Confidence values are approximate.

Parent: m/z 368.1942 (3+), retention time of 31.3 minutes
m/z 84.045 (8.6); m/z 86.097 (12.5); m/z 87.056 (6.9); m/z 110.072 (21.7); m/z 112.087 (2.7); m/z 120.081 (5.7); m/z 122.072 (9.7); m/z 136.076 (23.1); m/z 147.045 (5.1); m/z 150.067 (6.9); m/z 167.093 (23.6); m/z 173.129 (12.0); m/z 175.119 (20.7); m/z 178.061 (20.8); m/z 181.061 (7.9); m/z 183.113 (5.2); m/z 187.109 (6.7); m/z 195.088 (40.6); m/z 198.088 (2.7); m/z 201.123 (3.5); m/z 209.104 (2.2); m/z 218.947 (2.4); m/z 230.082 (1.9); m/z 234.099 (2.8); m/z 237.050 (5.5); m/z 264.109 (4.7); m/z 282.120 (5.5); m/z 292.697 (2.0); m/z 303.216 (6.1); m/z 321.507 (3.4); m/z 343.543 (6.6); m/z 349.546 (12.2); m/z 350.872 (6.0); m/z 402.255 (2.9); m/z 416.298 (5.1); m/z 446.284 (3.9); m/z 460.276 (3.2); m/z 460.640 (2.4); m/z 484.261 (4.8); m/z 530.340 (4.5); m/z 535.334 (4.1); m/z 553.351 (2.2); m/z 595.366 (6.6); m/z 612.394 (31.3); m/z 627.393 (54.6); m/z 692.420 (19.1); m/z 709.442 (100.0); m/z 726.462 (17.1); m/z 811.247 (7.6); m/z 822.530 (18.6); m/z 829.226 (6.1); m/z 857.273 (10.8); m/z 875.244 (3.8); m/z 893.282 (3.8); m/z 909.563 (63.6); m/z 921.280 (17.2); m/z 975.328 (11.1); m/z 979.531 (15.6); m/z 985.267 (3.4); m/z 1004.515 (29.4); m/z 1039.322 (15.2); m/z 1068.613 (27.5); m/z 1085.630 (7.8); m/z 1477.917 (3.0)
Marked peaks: 175.119 -> y1; 303.216 -> y2; 416.298 -> y3; 530.340 -> y4; 627.393 -> y5; 726.462 -> y6; 198.088 -> b2-CH4SO; 87.056 -> a1; 86.097 -> L/I immonium; 112.087 -> R-NH3 immonium
First choice: NM(ox)DVPNIKR, 98%
PTMs: oxidation on M2
Chemical formula: C45H79N15O15S
Explained intensity: 16%
Bonds covered: 6 of 8
Neutral mass: 1101.561 Da
Order not shown by the fragments: N1-D3

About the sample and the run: This one is from Homo sapiens. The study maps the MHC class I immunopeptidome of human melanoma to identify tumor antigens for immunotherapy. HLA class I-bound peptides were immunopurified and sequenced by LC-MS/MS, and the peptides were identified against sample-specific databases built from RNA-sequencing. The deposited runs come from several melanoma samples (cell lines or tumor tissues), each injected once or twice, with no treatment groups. Experimental condition: extract: MHC class I immunoprecipitated peptides. Data were acquired on peptides that had not been treated with a protease. The instrument was orbitrap.